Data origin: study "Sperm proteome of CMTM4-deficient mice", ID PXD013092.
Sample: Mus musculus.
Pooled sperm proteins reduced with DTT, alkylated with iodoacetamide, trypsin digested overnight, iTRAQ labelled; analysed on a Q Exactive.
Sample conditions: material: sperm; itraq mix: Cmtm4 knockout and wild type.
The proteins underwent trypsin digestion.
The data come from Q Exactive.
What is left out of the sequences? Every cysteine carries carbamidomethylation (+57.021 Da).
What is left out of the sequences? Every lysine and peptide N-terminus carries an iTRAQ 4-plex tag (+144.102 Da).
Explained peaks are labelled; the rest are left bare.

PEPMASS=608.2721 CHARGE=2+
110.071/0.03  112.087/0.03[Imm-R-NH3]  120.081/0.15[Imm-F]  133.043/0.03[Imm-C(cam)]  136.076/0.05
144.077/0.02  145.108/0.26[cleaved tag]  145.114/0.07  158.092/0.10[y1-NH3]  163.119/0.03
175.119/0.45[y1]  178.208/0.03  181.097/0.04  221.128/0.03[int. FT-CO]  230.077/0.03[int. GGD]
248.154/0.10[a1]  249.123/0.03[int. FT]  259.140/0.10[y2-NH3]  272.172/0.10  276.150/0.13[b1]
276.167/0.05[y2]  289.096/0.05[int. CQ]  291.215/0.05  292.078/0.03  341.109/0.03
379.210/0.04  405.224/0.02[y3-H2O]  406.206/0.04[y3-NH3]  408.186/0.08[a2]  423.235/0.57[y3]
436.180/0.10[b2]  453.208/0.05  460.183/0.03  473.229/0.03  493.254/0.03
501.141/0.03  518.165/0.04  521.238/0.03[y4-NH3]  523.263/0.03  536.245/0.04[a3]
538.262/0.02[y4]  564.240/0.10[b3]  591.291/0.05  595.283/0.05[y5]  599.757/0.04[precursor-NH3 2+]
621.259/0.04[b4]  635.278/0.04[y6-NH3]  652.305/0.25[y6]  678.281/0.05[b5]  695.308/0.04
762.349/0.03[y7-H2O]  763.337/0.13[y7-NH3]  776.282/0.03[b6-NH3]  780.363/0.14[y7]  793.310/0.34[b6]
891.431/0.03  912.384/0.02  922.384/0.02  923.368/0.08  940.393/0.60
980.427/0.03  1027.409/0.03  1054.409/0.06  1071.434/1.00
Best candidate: MCQGGDFTR
Probability: 99%
Modified residues: only the fixed ones
Elemental formula: C46[13C]3H78N15[15N]O16S2
Calculated monoisotopic mass: 1214.5294 Da
Mass error: +0.2 ppm
Protein's organism: Mus musculus
Observed mass: 1214.530 Da
Termini: one end was not made by the enzyme
Order not fixed by the main ion series: none